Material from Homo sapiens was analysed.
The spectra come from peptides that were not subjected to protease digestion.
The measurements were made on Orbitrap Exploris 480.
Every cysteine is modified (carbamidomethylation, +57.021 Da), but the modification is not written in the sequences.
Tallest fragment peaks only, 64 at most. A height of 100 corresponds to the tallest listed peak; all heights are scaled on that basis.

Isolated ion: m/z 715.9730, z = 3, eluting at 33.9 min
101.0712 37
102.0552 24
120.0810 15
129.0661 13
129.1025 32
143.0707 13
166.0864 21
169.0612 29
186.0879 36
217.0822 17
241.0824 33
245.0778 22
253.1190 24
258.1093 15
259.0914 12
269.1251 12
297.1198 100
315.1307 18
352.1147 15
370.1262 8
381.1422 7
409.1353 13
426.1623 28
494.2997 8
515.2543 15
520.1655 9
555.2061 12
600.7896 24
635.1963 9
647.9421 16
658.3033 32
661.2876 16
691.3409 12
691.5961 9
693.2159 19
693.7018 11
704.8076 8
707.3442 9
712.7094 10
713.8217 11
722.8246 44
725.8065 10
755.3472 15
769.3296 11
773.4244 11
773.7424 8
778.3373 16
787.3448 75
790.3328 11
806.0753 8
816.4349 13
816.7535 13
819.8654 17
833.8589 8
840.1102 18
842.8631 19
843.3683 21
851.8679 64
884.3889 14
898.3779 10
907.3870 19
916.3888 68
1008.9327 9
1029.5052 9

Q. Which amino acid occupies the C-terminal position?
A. F, phenylalanine.

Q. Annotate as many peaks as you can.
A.
- 166.0864: y1
- 253.1190: y2
- 494.2997: y4
- 600.7896: y10 2+
- 658.3033: y11 2+
- 722.8246: y12 2+
- 787.3448: y13 2+
- 851.8679: y14 2+
- 916.3888: y15 2+
- 1008.9327: y17 2+
- 315.1307: b3
- 713.8217: y12-H2O 2+
- 755.3472: y13-CH4SO 2+
- 778.3373: y13-H2O 2+
- 819.8654: y14-CH4SO 2+
- 842.8631: y14-H2O 2+
- 884.3889: y15-CH4SO 2+
- 907.3870: y15-H2O 2+
- 169.0612: b2-H2O
- 297.1198: b3-H2O
- 426.1623: b4-H2O
- 555.2061: b5-H2O
- 102.0552: a1
- 186.0879: internal GQ
- 217.0822: internal ED-CO
- 241.0824: internal EE-H2O
- 245.0778: internal ED
- 258.1093: internal QE
- 259.0914: internal EE
- 101.0712: Imm-Q
- 120.0810: Imm-F
- 843.3683: y14-H2O 2+ M+1

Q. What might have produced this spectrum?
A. EGQEEEEDNRDSSM[Oxidation]KLSF
Estimated confidence: high

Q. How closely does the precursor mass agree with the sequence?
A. The expected m/z is 715.9674, making the error +7.8 ppm.